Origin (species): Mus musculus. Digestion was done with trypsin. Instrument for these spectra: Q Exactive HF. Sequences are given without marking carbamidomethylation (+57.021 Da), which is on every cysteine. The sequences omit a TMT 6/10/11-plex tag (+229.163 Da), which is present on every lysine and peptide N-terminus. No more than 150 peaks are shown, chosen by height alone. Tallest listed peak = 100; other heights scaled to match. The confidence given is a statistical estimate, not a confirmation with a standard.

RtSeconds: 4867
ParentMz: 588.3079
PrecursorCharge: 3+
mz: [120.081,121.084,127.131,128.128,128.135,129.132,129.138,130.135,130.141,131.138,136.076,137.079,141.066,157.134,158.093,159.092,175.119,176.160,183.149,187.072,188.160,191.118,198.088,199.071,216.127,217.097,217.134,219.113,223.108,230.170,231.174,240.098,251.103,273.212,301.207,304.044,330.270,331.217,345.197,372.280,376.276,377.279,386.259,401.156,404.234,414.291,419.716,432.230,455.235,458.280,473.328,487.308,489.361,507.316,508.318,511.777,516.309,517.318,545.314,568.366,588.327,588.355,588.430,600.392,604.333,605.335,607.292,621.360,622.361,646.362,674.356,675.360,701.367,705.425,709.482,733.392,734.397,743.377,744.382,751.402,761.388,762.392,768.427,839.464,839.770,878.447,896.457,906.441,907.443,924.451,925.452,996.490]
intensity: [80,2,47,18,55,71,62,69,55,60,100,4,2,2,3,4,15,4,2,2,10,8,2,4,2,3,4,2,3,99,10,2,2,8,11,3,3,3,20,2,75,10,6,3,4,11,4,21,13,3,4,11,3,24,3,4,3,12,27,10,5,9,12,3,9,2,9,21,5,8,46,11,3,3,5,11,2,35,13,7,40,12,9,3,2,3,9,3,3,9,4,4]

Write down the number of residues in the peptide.
11 residues in total.

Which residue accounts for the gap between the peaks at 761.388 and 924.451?
Measured gap 163.063 versus residue mass 163.063: a match to tyrosine (Y).

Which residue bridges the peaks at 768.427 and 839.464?
The interval measures 71.037 and matches alanine (A), residue mass 71.037.

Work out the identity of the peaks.
376.276 = y1 +K; 507.316 = y2 +M; 621.360 = y3 +N; 768.427 = y4 +F; 839.464 = y5 +A; 345.197 = b1 +N(+0.98); 432.230 = b2 +S; 545.314 = b3 +L; 674.356 = b4 +E; 761.388 = b5 +S; 924.451 = b6 +Y; 604.333 = y3-NH3; 751.402 = y4-NH3; 743.377 = b5-H2O; 906.441 = b6-H2O; 404.234 = a2; 517.318 = a3; 646.362 = a4; 733.392 = a5; 896.457 = a6; 191.118 = int(AF-CO); 219.113 = int(AF); 223.108 = int(SY-CO); 251.103 = int(SY); 120.081 = imm F; 136.076 = imm Y; 230.170 = cleaved tag; 127.131 = reporter; 128.128 = reporter; 128.135 = reporter; 129.132 = reporter; 129.138 = reporter; 130.135 = reporter; 130.141 = reporter; 131.138 = reporter; 121.084 = imm F isotope; 137.079 = imm Y isotope; 231.174 = cleaved tag isotope; 377.279 = y1 isotope; 508.318 = y2 isotope; 605.335 = y3-NH3 isotope; 622.361 = y3 isotope; 675.360 = b4 isotope; 734.397 = a5 isotope; 744.382 = b5-H2O isotope; 762.392 = b5 isotope; 907.443 = b6-H2O isotope; 925.452 = b6 isotope

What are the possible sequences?
N(+0.98)SLESYAFNMK (0.99)

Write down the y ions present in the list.
y1, y2, y3, y4 and y5.

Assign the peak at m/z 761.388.
m/z: 761.388 | Ion: b5 | Description: the first 5 residues (NSLES), charge 1+